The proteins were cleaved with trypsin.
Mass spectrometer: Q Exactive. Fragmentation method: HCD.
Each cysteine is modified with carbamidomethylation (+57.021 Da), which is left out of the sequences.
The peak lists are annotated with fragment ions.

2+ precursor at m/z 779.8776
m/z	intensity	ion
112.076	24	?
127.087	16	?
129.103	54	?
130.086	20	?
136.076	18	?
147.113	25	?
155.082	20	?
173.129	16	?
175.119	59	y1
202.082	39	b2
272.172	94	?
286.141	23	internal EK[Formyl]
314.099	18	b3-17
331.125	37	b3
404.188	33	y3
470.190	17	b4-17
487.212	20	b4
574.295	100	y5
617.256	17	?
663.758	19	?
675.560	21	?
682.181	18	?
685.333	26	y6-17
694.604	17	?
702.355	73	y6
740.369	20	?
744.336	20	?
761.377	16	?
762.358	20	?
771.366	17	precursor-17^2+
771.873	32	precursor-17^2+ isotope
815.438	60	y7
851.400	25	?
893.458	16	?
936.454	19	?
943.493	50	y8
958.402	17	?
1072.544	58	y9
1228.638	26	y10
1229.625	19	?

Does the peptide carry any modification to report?
Yes, namely formylation on K4.

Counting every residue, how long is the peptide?
Residue count: 13.

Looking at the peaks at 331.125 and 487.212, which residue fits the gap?
Measured gap 156.087 versus residue mass 156.090: a match to lysine (K) with formylation.

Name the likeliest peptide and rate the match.
SNEK[Formyl]EQLQGLNDR [90%]

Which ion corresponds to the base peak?
Identity of m/z 574.295: y5 - the last 5 residues (GLNDR), charge 1+.

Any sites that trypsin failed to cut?
None were missed.

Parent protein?
Neurofilament medium polypeptide (NEFM, P07197, Homo sapiens), residues 99 to 111 (shared; other genes: 1).